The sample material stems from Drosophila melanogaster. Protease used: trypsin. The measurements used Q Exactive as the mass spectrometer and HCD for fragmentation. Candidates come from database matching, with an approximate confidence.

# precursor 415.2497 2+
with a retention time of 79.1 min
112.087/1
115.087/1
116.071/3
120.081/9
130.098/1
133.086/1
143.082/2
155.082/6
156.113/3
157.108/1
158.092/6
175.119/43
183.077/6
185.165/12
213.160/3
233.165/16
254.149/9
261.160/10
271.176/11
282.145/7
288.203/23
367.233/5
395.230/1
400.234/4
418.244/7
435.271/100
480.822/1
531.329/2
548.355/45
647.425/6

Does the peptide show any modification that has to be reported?
Yes, it carries cyclisation to pyroglutamate on the N-terminus.

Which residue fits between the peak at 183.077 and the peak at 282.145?
The two peaks differ by 99.068; this matches valine (V), residue mass 99.068.

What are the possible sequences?
* (pyro)-QAVIFLR - almost certain

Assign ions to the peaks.
* 112.087 = Imm-R-NH3
* 120.081 = Imm-F
* 155.082 = a2+
* 157.108 = y1-H2O+
* 158.092 = y1-NH3+
* 175.119 = y1+
* 183.077 = b2+
* 185.165 = internal VI-CO
* 213.160 = internal VI
* 233.165 = internal IF-CO
* 254.149 = a3+
* 261.160 = internal IF
* 271.176 = y2-NH3+
* 282.145 = b3+
* 288.203 = y2+
* 367.233 = a4+
* 395.230 = b4+
* 418.244 = y3-NH3+
* 435.271 = y3+
* 531.329 = y4-NH3+
* 548.355 = y4+
* 647.425 = y5+

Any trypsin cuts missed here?
The peptide contains none.

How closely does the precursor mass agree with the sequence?
Theory gives m/z 415.2502; the error is then -1.1 ppm.

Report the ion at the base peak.
m/z 435.271 is identified as y3+, representing the last 3 residues (FLR), charge 1+.

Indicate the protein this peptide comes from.
Large ribosomal subunit protein uL4 (RpL4, P09180), residues 169 to 175 (not unique: other genes encoding it, 1).